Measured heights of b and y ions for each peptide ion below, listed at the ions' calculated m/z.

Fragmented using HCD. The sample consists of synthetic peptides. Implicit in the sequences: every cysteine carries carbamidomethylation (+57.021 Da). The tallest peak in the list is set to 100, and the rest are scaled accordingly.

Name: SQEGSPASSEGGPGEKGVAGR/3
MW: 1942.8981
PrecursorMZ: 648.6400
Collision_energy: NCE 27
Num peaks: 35
175.119 1 y1
216.098 42 b2
232.140 1 y2
294.185 1 y6^2+
303.178 2 y3
345.140 11 b3
402.162 2 b4
402.246 1 y4
435.743 1 y9^2+
459.267 3 y5
464.254 1 y10^2+
489.194 6 b5
492.765 3 y11^2+
557.286 1 y12^2+
586.247 1 b6
587.362 2 y6
600.802 4 y13^2+
644.318 11 y14^2+
657.284 1 b7
679.837 5 y15^2+
716.405 1 y7
728.363 100 y16^2+
744.316 1 b8
771.879 12 y17^2+
773.426 1 y8
800.390 45 y18^2+
864.911 65 y19^2+
870.479 3 y9
927.501 2 y10
984.522 3 y11
1113.565 1 y12
1200.597 1 y13
1287.629 1 y14
1358.666 1 y15
1455.719 1 y16

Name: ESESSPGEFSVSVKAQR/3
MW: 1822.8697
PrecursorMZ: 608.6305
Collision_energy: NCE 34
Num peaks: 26
175.119 30 y1
217.082 36 b2
303.178 8 y2
344.709 7 y6^2+
346.124 14 b3
374.215 26 y3
394.243 5 y7^2+
433.157 5 b4
437.759 11 y8^2+
502.310 30 y4
511.293 19 y9^2+
575.814 9 y10^2+
601.378 18 y5
604.325 27 y11^2+
652.852 100 y12^2+
688.410 75 y6
696.367 18 y13^2+
739.884 6 y14^2+
787.478 31 y7
804.405 6 y15^2+
847.921 12 y16^2+
874.510 57 y8
1021.579 34 y9
1150.621 5 y10
1207.643 17 y11
1304.696 4 y12

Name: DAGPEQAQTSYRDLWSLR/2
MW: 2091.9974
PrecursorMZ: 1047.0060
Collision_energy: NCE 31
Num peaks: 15
175.119 18 y1
288.203 2 y2
375.235 5 y3
470.188 2 b5
561.314 2 y4
598.247 2 b6
674.398 32 y5
748.386 2 y12^2+
789.425 5 y6
812.416 14 y13^2+
925.463 4 y15^2+
953.974 7 y16^2+
989.492 100 y17^2+
1304.587 2 b12
1419.614 12 b13

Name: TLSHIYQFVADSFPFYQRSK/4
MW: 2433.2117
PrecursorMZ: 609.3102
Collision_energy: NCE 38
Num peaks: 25
147.113 16 y1
215.139 26 b2
234.145 2 y2
387.201 2 y9^3+
390.246 6 y3
414.722 2 y6^2+
422.222 4 b7^2+
463.248 46 y7^2+
518.305 16 y4
536.782 7 y8^2+
545.290 11 b9^2+
552.314 3 b5
580.298 4 y9^2+
673.330 9 y11^2+
681.368 35 y5
715.377 5 b6
828.436 33 y6
843.436 5 b7
877.433 14 b15^2+
925.489 100 y7
990.504 8 b8
1072.557 6 y8
1159.589 4 y9
1274.616 5 y10
1345.654 6 y11